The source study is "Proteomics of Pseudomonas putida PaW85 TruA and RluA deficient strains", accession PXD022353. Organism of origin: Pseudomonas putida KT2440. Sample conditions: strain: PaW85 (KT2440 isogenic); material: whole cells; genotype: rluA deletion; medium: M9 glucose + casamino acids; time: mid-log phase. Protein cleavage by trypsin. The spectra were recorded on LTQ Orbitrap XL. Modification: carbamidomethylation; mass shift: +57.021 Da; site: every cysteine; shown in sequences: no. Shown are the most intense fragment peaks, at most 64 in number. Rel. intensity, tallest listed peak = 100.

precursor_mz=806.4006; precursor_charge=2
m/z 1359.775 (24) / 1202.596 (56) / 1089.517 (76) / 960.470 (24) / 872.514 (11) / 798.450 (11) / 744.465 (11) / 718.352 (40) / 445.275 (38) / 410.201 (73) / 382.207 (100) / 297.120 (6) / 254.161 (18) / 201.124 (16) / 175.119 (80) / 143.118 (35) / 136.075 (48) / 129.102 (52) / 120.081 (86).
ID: [Gln->pyro-Glu]-QQGIIEELQNDVSR (0.90)
Modified residues: cyclisation to pyroglutamate on the N-terminus
Chemical formula: C67H110N20O26
Theoretical neutral mass: 1610.7900 Da
Bonds covered: 6 of 13
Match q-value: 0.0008
Taxon: Pseudomonas putida
Measured neutral mass: 1610.787 Da
Order taken from the database: Q1-G3, E7-L8, Q9-S13
Labelled peaks:
  175.119 y1
  297.120 b3
  382.207 a4
  410.201 b4
  718.352 y6
  960.470 y8
  1089.517 y9
  1202.596 y10